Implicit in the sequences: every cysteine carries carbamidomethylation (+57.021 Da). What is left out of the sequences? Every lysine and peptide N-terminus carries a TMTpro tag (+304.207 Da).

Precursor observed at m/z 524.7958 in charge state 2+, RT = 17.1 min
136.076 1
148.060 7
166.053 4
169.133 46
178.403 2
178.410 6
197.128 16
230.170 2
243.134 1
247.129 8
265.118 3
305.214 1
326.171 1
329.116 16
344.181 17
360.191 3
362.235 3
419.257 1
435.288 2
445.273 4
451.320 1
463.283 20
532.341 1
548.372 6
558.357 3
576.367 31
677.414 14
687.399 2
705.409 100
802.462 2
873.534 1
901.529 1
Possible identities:
1. GTLEPVE - confident
Calculated mass: 1047.5773 Da; Precursor mass error: -0.2 ppm; Backbone bonds with an ion: 6 of 6; Peptide ends: one end was not made by the enzyme
Identified fragments:
- y1, 148.060
- PV-CO internal, 169.133
- PV internal, 197.128
- LE internal, 243.134
- y2, 247.129
- tag ion, 305.214
- y3-H2O, 326.171
- y3, 344.181
- b1, 362.235
- a2, 435.288
- b2-H2O, 445.273
- b2, 463.283
- a3, 548.372
- b3-H2O, 558.357
- b3, 576.367
- a4, 677.414
- b4-H2O, 687.399
- b4, 705.409
- b5, 802.462
- a6, 873.534
- b6, 901.529

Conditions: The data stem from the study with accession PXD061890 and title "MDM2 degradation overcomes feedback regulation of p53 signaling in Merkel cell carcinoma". The biological material was derived from Homo sapiens. The peptides result from digestion with trypsin. Instrument: Orbitrap Fusion Lumos (fragmentation by HCD).